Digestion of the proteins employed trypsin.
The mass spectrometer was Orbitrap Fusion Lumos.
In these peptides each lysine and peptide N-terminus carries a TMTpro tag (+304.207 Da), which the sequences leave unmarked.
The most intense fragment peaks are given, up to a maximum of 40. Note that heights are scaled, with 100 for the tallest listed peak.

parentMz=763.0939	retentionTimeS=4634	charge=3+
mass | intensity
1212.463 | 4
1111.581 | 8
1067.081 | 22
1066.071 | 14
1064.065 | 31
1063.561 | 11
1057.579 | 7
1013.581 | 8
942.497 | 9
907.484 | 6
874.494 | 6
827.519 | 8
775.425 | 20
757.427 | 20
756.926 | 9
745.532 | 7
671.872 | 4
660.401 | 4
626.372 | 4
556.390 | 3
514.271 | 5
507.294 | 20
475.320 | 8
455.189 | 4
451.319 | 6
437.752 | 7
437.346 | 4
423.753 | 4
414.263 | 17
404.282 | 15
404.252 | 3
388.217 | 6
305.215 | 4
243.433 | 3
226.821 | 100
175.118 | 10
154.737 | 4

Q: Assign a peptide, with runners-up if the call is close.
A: {"VAGQDVATLDADALAQLRR": "high"}

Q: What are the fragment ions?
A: 175.12 y1 | 827.52 y7 | 414.26 y7 2+ | 1013.58 y9 | 507.29 y9 2+ | 671.87 y12 2+ | 756.93 y14 2+ | 942.50 y18 2+ | 404.28 b1 | 475.32 b2 | 660.40 b4 | 775.43 b5 | 874.49 b6 | 626.37 y5-NH3 | 1111.58 y10-NH3 | 305.22 cleaved tag